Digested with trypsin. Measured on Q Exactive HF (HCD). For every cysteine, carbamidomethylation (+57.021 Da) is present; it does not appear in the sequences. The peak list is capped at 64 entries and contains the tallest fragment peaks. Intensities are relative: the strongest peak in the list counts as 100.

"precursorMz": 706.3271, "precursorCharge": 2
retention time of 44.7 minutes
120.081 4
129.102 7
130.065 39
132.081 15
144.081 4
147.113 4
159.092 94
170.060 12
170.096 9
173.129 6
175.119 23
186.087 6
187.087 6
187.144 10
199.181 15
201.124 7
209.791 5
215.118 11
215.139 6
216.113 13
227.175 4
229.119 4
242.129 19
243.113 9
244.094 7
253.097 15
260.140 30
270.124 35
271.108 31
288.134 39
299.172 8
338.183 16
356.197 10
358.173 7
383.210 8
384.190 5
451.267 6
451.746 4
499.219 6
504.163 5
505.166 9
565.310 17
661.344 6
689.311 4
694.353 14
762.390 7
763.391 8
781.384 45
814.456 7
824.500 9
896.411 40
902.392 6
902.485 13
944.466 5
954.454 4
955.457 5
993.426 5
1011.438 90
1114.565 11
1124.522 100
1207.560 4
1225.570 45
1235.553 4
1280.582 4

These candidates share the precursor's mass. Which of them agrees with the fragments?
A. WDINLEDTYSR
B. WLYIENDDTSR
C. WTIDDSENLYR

C, namely WTIDDSENLYR.

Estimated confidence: confident
Peaks accounted for: 159.092 (imm W), 175.119 (y_1), 187.144 (int. TI-CO), 201.124 (int. ID-CO), 215.139 (int. TI), 229.119 (int. ID), 244.094 (int. EN), 260.140 (a_2), 270.124 (b_2-H2O), 288.134 (b_2), 338.183 (y_2), 383.210 (b_3-H2O), 451.267 (y_3), 565.310 (y_4), 694.353 (y_5), 781.384 (y_6), 896.411 (y_7), 993.426 (y_8-H2O), 1011.438 (y_8), 1124.522 (y_9), 1207.560 (y_10-H2O), 1225.570 (y_10)